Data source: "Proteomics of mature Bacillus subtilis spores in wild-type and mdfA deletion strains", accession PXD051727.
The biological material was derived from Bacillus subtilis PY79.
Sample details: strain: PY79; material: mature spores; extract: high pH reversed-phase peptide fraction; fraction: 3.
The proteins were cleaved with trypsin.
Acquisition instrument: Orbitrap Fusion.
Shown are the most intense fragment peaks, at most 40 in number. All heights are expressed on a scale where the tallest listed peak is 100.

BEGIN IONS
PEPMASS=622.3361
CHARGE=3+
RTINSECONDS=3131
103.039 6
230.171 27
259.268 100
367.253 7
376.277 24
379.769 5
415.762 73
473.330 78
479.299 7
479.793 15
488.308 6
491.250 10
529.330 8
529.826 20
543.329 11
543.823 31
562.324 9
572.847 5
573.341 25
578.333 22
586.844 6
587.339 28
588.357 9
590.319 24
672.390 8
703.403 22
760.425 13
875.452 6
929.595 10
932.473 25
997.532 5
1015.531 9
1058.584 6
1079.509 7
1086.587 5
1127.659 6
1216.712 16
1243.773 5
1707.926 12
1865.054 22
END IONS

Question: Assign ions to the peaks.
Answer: 473.330 is y2; 230.171 is intact tag; 932.473 is b7; 376.277 is y1; 590.319 is b3; 703.403 is b4; 760.425 is b5; 491.250 is b2; 562.324 is a3; 588.357 is y3; 1079.509 is b8; 875.452 is b6

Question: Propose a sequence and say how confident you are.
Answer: [TMT6plex]-TC[Carbamidomethyl]VIGN[Deamidated]GM[Oxidation]VVDPK[TMT6plex]
Reliability: 99%
Lower-ranked matches: none

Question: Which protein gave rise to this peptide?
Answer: Adenylosuccinate synthetase (purA, P29726), residues 65 to 77.

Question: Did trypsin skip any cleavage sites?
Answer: The peptide contains none.